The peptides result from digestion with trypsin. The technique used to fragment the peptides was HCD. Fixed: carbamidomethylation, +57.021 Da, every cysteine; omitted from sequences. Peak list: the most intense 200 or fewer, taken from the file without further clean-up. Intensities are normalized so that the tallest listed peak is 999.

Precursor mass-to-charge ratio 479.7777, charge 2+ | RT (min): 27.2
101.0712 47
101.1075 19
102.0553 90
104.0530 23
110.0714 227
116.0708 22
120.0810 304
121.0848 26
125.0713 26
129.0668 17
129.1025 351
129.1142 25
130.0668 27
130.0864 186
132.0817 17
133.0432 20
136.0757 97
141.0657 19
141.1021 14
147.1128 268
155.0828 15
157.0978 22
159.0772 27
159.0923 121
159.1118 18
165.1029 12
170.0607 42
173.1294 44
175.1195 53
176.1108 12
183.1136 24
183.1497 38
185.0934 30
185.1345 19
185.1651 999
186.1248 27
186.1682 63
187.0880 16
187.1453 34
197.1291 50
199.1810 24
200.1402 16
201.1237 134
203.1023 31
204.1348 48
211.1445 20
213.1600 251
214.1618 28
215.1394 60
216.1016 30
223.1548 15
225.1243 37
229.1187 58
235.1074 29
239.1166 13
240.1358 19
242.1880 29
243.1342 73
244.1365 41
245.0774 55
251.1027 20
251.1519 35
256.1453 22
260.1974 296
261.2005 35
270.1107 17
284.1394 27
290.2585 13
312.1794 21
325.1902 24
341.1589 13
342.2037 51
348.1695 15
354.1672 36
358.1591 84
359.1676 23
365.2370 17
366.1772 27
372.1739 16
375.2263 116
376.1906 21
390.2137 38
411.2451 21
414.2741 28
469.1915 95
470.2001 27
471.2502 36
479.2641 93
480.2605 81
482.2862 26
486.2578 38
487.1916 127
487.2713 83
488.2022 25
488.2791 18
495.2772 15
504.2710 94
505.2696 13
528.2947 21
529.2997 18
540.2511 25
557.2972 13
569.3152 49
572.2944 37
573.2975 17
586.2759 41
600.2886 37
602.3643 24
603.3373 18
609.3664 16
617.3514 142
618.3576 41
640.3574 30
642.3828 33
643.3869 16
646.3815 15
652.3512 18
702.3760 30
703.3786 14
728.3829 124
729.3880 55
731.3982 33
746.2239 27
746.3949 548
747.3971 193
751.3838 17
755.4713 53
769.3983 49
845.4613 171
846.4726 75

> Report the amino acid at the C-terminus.
Lysine, symbol K.

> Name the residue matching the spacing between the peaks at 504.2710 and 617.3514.
The two peaks differ by 113.0804; this matches leucine or isoleucine (L/I), residue mass 113.0841.

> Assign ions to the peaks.
147.11 = y1 | 260.20 = y2 | 375.23 = y3 | 504.27 = y4 | 617.35 = y5 | 746.39 = y6 | 845.46 = y7 | 213.16 = b2 | 342.20 = b3 | 129.10 = y1-H2O | 130.09 = y1-NH3 | 242.19 = y2-H2O | 486.26 = y4-H2O | 728.38 = y6-H2O | 185.17 = a2 | 201.12 = VE-CO internal | 215.14 = EL-CO internal | 225.12 = EL-H2O internal | 229.12 = VE internal | 243.13 = EL internal | 245.08 = ED internal | 358.16 = LED internal | 101.11 = K immonium | 102.06 = E immonium | 186.17 = a2 13C | 214.16 = b2 13C | 261.20 = y2 13C | 505.27 = y4 13C | 618.36 = y5 13C | 729.39 = y6-H2O 13C | 747.40 = y6 13C

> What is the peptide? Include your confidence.
LVELEDIK
Confidence: confident
Probably mixed in: WEQLLEASAVHR/3 at m/z 480.25, with 175.12 = y1 | 312.18 = y2 | 411.25 = y3 | 482.29 = y4 | 569.32 = y5 | 640.36 = y6 | 769.40 = y7